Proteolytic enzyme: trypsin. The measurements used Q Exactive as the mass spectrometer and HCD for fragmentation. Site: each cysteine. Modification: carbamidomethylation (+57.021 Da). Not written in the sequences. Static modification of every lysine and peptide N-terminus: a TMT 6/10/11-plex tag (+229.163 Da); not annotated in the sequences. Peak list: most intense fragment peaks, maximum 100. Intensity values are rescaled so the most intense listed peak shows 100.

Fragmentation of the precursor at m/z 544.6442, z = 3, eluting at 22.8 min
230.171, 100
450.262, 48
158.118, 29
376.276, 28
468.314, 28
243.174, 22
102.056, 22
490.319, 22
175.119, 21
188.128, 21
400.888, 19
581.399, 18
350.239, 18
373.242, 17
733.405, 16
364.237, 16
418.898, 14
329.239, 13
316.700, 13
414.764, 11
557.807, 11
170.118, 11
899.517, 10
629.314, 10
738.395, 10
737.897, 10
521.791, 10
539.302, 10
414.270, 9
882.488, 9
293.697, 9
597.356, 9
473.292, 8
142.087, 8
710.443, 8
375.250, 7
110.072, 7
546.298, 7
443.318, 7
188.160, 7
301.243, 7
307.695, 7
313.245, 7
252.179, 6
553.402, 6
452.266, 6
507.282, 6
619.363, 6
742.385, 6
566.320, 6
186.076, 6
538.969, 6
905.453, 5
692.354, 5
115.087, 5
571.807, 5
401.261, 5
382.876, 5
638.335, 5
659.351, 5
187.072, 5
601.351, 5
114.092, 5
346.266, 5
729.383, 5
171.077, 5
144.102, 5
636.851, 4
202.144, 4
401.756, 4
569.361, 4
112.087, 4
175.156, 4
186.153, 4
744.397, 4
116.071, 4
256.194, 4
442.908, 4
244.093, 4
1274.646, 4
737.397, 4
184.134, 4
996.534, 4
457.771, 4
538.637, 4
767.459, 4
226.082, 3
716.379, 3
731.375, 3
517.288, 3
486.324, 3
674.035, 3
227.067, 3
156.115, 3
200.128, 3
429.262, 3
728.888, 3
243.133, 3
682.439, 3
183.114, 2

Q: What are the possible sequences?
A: VRIEGDNENK
Probability: 99%
Other candidates: none close

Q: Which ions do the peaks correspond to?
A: 102.056 [E immonium], 112.087 [R-NH3 immonium], 230.171 [intact tag], 243.174 [b2++], 301.243 [a1+], 329.239 [b1+], 364.237 [b4++], 376.276 [y1+], 450.262 [b6++], 468.314 [b2-NH3+], 473.292 [y2-NH3+], 490.319 [y2+], 507.282 [b7++], 538.637 [parent-H2O+++], 538.969 [parent-NH3+++], 539.302 [parent-NH3+++ 13C], 571.807 [b8++], 581.399 [b3-NH3+], 601.351 [y3-H2O+], 619.363 [y3+], 710.443 [b4-NH3+], 716.379 [y4-NH3+], 733.405 [y4+], 767.459 [b5-NH3+], 882.488 [b6-NH3+], 899.517 [b6+], 905.453 [y6+], 996.534 [b7-NH3+]

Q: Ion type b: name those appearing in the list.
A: b1, b2, b4, b6, b7 and b8.

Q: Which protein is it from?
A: RNA-binding protein FXR1 (Fxr1, Q61584), residues 316 to 325.